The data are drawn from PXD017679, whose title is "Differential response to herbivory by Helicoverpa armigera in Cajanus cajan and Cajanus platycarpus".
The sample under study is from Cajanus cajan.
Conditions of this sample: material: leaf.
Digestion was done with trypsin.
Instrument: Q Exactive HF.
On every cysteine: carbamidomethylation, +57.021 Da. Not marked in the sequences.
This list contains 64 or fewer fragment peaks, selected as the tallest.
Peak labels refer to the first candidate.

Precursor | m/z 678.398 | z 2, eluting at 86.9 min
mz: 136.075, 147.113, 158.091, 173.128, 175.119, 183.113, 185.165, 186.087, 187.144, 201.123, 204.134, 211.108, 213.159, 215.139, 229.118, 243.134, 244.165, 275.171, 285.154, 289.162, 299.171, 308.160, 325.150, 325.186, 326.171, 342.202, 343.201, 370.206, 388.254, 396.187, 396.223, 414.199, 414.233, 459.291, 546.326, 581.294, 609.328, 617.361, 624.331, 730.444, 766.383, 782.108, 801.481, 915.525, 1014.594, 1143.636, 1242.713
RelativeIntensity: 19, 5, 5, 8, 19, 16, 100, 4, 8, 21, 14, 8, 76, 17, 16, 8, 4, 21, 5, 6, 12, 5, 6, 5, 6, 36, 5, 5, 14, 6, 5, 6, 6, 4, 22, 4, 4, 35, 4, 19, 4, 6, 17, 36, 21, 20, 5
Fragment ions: {"147.113": "y1+", "204.134": "y2+", "275.171": "y3+", "388.254": "y4+", "459.291": "y5+", "546.326": "y6+", "617.361": "y7+", "730.444": "y8+", "801.481": "y9+", "915.525": "y10+", "1014.594": "y11+", "1143.636": "y12+", "1242.713": "y13+", "213.159": "b2+", "342.202": "b3+", "609.328": "b6-NH3+", "185.165": "a2+", "158.091": "int(NA-CO)", "186.087": "int(NA)", "201.123": "int(VE-CO)", "211.108": "int(VE-H2O)", "229.118": "int(VE)", "285.154": "int(VNA)", "299.171": "int(NAL)", "370.206": "int(NALA)", "414.199": "int(EVNA)"}
Candidate: IVEVNALASALAGK
Match probability: 99%
Molecular formula: C60H106N16O19; Matched intensity: 76%; Protein match: 5-methyltetrahydropteroyltriglutamate--homocysteine S-methyltransferase (KK1_005306, A0A151U067); Location: 358-371; Protein's organism: Cajanus cajan; Order not shown by the fragments: none